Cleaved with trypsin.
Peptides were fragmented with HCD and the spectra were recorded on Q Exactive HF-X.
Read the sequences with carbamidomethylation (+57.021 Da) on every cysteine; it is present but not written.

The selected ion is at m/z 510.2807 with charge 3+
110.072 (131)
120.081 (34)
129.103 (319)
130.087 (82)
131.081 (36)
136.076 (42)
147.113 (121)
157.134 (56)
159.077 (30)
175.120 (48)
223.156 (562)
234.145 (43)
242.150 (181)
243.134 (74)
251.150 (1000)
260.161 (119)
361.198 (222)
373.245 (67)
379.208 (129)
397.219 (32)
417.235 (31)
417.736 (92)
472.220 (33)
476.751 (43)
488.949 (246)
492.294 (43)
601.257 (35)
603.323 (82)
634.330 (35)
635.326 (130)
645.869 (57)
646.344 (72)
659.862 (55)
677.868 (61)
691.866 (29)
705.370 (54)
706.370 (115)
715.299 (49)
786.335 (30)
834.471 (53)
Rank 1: LREAAM[+15.9949]RGDVPGLK [60%]
Interpreted peaks:
y1-H2O+	129.10
y1-NH3+	130.09
y1+	147.11
p-CH4SO+++	488.95
b12++	635.33
b13++	691.87